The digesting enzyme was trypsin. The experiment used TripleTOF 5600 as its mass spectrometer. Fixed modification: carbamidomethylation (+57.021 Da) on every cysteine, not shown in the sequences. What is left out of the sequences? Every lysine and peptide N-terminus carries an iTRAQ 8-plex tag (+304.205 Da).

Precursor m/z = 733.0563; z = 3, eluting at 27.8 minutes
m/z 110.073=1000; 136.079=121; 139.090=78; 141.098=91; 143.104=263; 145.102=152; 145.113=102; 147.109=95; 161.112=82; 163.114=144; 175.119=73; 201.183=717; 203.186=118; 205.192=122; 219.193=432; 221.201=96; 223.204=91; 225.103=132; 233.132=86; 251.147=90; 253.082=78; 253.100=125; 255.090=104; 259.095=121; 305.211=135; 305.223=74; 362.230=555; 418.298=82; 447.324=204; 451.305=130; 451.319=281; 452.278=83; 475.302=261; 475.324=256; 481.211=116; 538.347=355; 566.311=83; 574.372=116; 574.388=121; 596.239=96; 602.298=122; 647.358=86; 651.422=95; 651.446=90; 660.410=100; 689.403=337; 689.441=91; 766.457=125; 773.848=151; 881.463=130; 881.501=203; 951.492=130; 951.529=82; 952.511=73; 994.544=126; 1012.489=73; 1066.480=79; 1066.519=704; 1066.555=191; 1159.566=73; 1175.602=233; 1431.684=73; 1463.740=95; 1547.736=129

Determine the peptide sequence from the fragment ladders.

Precursor m/z 733.0563, charge 3+, neutral mass 2196.147 Da.

Starting from water plus a proton (19.018), the y series reads from the C-terminus:
y1 451.319: +432.301 = K(+304.21)
y2 538.347: +87.028 = S
y3 651.422: +113.075 = L/I
y4 766.457: +115.035 = D
y5 881.501: +115.044 = D
Intact peptide (MH+) less the final y ion: 1315.65 = residues not identified by this step

b series, N-terminal end first, starting from the mass of a proton (1.007):
b1 362.230: +361.223 = G with the terminal +304.21
b2 475.324: +113.094 = L/I
b3 574.388: +99.064 = V
b4 689.403: +115.015 = D
b6 951.492: +262.089 = tentatively D + F, or M + M, order unknown
b7 1066.519: +115.027 = D
b? 1431.684: +365.165 = residues not identified by this step

From b 1066.519, y 881.501 and the neutral mass: 250.14 = tentatively H + L/I, order unknown

Partial sequence: GLVD{262.089}D{250.14}DDLSK. I and L are not distinguished.

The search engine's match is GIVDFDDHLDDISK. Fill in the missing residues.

262.089 = FD (calculated 262.095)
250.14 = HL (calculated 250.143)
The whole peptide comes to 2196.152 Da, against 2196.147 measured.

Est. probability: 0.99
Peak labels: y1 +K 451.32 | y2 +S 538.35 | y3 +I 651.42 | y4 +D 766.46 | y5 +D 881.50 | y6 +L 994.54 | y7²⁺ +H 566.31 | b1 +G 362.23 | b2 +I 475.32 | b3 +V 574.39 | b4 +D 689.40 | b6 +FD 951.49 | b7 +D 1066.52 | b8²⁺ +H 602.30 | b10 +LD 1431.68 | b11²⁺ +D 773.85 | a2 447.32 | HL internal 251.15 | immonium H 110.07 | cleaved tag 305.21